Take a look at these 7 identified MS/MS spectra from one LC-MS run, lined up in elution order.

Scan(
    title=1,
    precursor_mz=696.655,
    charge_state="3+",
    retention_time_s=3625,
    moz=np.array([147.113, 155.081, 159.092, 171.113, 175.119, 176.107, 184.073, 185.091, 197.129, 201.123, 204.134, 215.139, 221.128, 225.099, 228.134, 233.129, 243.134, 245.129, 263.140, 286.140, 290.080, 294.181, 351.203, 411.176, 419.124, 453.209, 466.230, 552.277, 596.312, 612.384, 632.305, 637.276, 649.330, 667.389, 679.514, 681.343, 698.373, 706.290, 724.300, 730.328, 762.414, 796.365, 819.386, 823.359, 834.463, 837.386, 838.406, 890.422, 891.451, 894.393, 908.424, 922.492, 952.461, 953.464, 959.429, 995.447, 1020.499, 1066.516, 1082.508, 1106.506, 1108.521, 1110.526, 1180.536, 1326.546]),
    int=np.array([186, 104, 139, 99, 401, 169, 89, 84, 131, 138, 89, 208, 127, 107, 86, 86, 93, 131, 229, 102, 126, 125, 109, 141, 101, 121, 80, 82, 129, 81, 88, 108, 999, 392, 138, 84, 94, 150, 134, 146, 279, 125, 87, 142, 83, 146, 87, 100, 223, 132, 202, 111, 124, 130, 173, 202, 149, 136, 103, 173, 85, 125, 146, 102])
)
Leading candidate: HSWPESLAC[Carbamidomethyl]EELPVYDR [almost certain]
Source protein: Secreted frizzled-related protein 3 (FRZB, A0A6P7DPG8) | Position in protein: 128-144
Ion assignments:
m/z 649.330: y5
m/z 175.119: y1
m/z 762.414: y6
m/z 263.140: internal VY
m/z 891.451: y7
m/z 215.139: internal EL-CO
m/z 908.424: b8
m/z 706.290: b6-H2O
m/z 1020.499: y8
m/z 837.386: b7
m/z 1180.536: y9
m/z 411.176: b3
m/z 159.092: imm. W
m/z 201.123: internal SL
m/z 724.300: b6
m/z 197.129: internal PV
m/z 290.080: internal C[Carbamidomethyl]E
m/z 453.209: y3
m/z 637.276: b5
m/z 225.099: b2
m/z 1326.546: b11
m/z 419.124: internal C[Carbamidomethyl]EE
m/z 890.422: b8-H2O
m/z 243.134: internal EL
m/z 632.305: y5-NH3
m/z 819.386: b7-H2O
m/z 552.277: y4
Likely also present: FTPGMPSPYLTANDQDFGK (3+), giving y1 147.113, y2 204.134, y3 351.203, y4 466.230, y7 823.359, y8 894.393, y9 995.447, y10 1108.521

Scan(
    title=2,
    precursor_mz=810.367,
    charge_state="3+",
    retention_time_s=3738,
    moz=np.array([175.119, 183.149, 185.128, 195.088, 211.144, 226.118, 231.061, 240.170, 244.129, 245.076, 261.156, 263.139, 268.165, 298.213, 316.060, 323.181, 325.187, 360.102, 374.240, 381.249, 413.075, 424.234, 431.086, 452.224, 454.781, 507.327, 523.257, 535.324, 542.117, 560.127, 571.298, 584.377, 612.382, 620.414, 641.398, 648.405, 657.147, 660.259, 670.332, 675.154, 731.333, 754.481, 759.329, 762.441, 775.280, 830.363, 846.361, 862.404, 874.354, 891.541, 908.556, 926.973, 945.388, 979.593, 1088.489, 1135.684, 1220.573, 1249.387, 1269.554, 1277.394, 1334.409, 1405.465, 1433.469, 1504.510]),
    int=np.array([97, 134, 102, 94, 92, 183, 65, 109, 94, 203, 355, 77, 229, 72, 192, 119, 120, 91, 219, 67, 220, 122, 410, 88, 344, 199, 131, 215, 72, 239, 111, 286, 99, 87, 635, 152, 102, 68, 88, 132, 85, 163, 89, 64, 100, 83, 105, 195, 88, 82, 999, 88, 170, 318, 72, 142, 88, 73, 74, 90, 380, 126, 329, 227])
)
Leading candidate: C[Carbamidomethyl]GDDEDC[Carbamidomethyl]FTGHGVAPGIGPIINK [highly likely]
Source protein: Sperm acrosome associated 4 (SPACA4, A0AC11BX73) | Position in protein: 41-63
Ion assignments:
m/z 908.556: y9
m/z 641.398: y6
m/z 261.156: y2
m/z 454.781: y9++
m/z 979.593: y10
m/z 584.377: y5
m/z 268.165: internal VAP
m/z 374.240: y3
m/z 535.324: internal PGIGPI
m/z 226.118: internal APG
m/z 754.481: y7
m/z 1135.684: y12
m/z 325.187: internal GVAP
m/z 244.129: y2-NH3
m/z 360.102: internal DDE
m/z 926.973: y18++
m/z 381.249: internal IGPI

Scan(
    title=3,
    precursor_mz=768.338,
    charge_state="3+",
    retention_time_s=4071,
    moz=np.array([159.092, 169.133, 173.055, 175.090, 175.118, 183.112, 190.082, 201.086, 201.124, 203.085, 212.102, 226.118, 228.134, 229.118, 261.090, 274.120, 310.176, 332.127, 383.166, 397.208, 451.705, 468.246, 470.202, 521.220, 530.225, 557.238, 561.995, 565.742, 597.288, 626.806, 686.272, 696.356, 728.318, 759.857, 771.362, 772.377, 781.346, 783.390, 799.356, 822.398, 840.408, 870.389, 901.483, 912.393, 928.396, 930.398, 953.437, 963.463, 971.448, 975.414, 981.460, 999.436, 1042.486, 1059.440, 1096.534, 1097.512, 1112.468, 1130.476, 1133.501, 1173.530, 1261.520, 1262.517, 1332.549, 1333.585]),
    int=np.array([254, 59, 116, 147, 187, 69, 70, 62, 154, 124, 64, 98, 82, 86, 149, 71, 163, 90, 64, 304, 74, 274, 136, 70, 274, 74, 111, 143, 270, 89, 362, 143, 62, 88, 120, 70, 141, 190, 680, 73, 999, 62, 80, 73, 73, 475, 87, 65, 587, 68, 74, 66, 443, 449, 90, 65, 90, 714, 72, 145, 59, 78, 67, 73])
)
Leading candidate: ASSHSTDLMEAMAMGSVEASYK [almost certain]
Ion assignments:
m/z 840.408: y8
m/z 1130.476: b11
m/z 799.356: b8
m/z 971.448: y9
m/z 930.398: b9
m/z 1059.440: b10
m/z 1042.486: y10
m/z 686.272: b7
m/z 397.208: y3
m/z 468.246: y4
m/z 530.225: b10++
m/z 597.288: y5
m/z 783.390: y7
m/z 310.176: y2
m/z 201.124: internal DL-CO
m/z 261.090: internal ME
m/z 175.090: internal AM-CO
m/z 1173.530: y11
m/z 565.742: b11++
m/z 696.356: y6
m/z 781.346: b8-H2O
m/z 470.202: b5
m/z 203.085: internal AM
m/z 771.362: a8
m/z 332.127: internal MEA
m/z 1112.468: b11-H2O
m/z 953.437: y9-H2O
m/z 229.118: internal DL
m/z 1262.517: b12 isotope
m/z 912.393: b9-H2O
m/z 822.398: y8-H2O
m/z 274.120: internal AMA
m/z 521.220: b10-H2O++
m/z 1332.549: b13
m/z 383.166: b4
m/z 201.086: internal EA
m/z 1261.520: b12

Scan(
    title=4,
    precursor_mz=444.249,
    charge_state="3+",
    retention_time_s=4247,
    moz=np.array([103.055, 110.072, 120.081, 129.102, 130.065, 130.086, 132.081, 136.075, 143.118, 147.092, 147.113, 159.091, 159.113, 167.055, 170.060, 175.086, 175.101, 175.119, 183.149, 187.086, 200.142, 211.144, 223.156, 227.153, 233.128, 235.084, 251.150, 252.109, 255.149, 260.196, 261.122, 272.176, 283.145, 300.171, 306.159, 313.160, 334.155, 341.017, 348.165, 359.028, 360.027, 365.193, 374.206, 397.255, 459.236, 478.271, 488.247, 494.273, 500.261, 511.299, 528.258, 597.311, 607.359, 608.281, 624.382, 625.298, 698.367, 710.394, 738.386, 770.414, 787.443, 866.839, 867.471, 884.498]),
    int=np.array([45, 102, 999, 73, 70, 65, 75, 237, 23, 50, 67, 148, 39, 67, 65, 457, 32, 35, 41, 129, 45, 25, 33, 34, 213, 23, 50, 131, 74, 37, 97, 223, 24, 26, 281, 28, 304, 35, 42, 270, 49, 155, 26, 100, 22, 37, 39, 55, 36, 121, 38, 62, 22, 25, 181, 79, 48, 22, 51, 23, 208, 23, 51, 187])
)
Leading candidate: FWIPYINHLK [almost certain]
Ion assignments:
m/z 120.081: imm. F
m/z 334.155: b2
m/z 306.159: a2
m/z 136.075: imm. Y
m/z 272.176: internal WI-CO
m/z 233.128: internal PY-CO
m/z 787.443: y6
m/z 884.498: y7
m/z 624.382: y5
m/z 365.193: internal INH
m/z 159.091: imm. W
m/z 252.109: internal NH
m/z 511.299: y4
m/z 110.072: imm. H
m/z 397.255: y3
m/z 261.122: internal PY
m/z 129.102: y1-H2O
m/z 147.113: y1
m/z 130.086: y1-NH3
m/z 494.273: y4-NH3
m/z 867.471: y7-NH3
m/z 251.150: internal HL
m/z 183.149: internal IP-CO
m/z 488.247: internal PYIN
m/z 528.258: internal YINH
m/z 260.196: y2
m/z 223.156: internal HL-CO
m/z 300.171: internal WI
m/z 374.206: internal IPY
m/z 211.144: internal IP
m/z 770.414: y6-NH3
m/z 607.359: y5-NH3

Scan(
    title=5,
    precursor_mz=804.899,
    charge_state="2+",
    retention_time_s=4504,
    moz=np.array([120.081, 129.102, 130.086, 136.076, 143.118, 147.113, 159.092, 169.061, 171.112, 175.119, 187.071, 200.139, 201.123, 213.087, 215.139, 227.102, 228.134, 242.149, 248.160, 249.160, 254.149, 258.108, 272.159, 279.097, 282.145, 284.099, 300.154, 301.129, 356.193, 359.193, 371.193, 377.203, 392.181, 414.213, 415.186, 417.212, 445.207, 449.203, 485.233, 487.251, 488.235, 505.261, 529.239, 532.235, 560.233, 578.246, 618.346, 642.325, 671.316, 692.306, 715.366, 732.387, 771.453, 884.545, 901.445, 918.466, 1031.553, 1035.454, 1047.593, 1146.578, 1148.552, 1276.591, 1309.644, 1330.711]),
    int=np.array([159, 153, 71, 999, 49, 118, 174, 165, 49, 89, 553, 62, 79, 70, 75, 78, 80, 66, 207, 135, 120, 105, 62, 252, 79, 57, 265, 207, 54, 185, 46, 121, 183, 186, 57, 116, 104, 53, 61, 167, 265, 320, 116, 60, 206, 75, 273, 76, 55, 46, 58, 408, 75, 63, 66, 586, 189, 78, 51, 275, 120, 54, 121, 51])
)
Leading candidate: EGLYDIWNIQETK [almost certain]
Ion assignments:
m/z 136.076: imm. Y
m/z 918.466: y7
m/z 187.071: b2
m/z 732.387: y6
m/z 505.261: y4
m/z 1146.578: y9
m/z 618.346: y5
m/z 300.154: b3
m/z 488.235: y4-NH3
m/z 279.097: internal YD
m/z 301.129: internal WN
m/z 248.160: y2
m/z 560.233: b5-H2O
m/z 1031.553: y8
m/z 414.213: internal IWN
m/z 359.193: y3-H2O
m/z 392.181: internal LYD
m/z 159.092: imm. W
m/z 487.251: y4-H2O
m/z 169.061: b2-H2O
m/z 129.102: y1-H2O
m/z 1309.644: y10
m/z 377.203: y3
m/z 147.113: y1
m/z 529.239: internal DIWN
m/z 258.108: internal QE
m/z 445.207: b4-H2O
m/z 228.134: internal NI
m/z 282.145: b3-H2O
m/z 578.246: b5
m/z 130.086: y1-NH3
m/z 901.445: y7-NH3
m/z 242.149: internal IQ
m/z 272.159: a3
m/z 200.139: internal NI-CO
m/z 485.233: internal NIQE
m/z 715.366: y6-NH3
m/z 356.193: internal NIQ
m/z 449.203: internal GLYD
m/z 171.112: internal GL
m/z 143.118: internal GL-CO
m/z 371.193: internal IQE

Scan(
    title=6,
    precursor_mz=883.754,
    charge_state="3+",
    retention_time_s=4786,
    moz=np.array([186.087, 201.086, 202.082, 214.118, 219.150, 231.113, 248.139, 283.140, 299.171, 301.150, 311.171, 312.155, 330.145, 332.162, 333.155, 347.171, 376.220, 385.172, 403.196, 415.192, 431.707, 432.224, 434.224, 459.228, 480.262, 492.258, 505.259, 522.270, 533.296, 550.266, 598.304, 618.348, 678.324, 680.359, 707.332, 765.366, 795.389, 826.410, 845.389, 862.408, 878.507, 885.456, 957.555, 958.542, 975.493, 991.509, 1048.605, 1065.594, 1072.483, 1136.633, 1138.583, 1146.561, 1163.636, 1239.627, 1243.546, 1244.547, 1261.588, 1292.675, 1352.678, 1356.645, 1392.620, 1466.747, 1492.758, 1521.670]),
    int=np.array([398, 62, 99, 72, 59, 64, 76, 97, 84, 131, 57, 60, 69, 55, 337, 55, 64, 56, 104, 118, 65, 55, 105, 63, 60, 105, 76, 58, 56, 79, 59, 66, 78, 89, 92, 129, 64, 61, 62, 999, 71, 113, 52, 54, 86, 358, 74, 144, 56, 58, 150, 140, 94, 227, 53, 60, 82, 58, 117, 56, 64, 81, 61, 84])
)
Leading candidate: GQFVPVGGTWVEMDGNLPSGESMVR [almost certain]
Source protein: Mannosidase alpha class 2C member 1 (MAN2C1, A0AC11CFF1) | Position in protein: 325-349
Ion assignments:
m/z 862.408: y8
m/z 186.087: b2
m/z 333.155: b3
m/z 1239.627: b12-H2O
m/z 1146.561: y11
m/z 765.366: y7
m/z 415.192: b4-NH3
m/z 492.258: y4
m/z 975.493: y9
m/z 1521.670: y14
m/z 1261.588: y12
m/z 678.324: y6
m/z 214.118: internal VGG
m/z 431.707: y8++
m/z 1392.620: y13
m/z 845.389: y8-NH3
m/z 826.410: b9-NH3
m/z 1244.547: y12-NH3
m/z 311.171: internal PVGG
m/z 432.224: b4
Likely also present: QFAEENGLLFLEASAK (2+), giving b3 347.171, y4 376.220, y5 505.259, y6 618.348, y10 1048.605

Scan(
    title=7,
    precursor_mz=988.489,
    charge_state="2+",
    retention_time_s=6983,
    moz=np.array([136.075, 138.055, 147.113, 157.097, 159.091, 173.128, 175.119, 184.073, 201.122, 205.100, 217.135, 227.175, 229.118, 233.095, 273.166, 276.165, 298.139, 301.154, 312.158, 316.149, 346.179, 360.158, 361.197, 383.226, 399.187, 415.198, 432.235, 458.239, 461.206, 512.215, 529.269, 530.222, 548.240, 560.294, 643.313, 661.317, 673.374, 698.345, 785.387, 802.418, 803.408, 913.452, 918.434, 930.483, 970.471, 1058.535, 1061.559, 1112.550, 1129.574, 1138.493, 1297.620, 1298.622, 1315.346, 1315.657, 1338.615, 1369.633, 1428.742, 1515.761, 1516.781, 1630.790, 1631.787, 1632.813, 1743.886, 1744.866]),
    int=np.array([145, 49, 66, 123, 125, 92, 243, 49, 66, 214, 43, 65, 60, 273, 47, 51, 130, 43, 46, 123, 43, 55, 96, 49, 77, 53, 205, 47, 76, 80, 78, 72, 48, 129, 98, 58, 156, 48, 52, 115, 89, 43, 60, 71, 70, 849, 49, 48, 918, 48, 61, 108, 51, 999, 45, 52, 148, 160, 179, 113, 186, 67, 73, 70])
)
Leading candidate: TMLDSLWAAGQELQAWR [almost certain]
Source protein: Triokinase and FMN cyclase (TKFC, A0AC11BKL8) | Position in protein: 494-510
Ion assignments:
m/z 1315.657: y11
m/z 1129.574: y10
m/z 1058.535: y9
m/z 233.095: b2
m/z 175.119: y1
m/z 205.100: a2
m/z 432.235: y3
m/z 1631.787: y14 isotope
m/z 1515.761: y13
m/z 673.374: y5
m/z 1428.742: y12
m/z 298.139: internal LDS-H2O
m/z 560.294: y4
m/z 159.091: imm. W
m/z 316.149: internal LDS
m/z 802.418: y6
m/z 1630.790: y14
m/z 1298.622: y11-NH3
m/z 643.313: b6-H2O
m/z 361.197: y2
m/z 173.128: internal SL-CO
m/z 461.206: b4
m/z 1743.886: y15
m/z 530.222: b5-H2O
m/z 930.483: y7
m/z 970.471: y8-NH3
m/z 201.122: internal SL
m/z 1297.620: y11-H2O
m/z 229.118: internal LD
m/z 918.434: b8
m/z 661.317: b6
m/z 360.158: internal MLD
m/z 785.387: y6-NH3
m/z 548.240: b5
m/z 1112.550: y10-NH3
m/z 458.239: internal SLWA
m/z 913.452: y7-NH3
m/z 346.179: b3

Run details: Material from Ovis aries was analysed. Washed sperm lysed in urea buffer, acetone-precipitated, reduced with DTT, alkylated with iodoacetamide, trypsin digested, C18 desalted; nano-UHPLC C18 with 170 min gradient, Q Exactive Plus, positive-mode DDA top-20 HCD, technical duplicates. Sample conditions: strain: hair sheep. Protein digestion was performed with trypsin. Measured on Q Exactive Plus.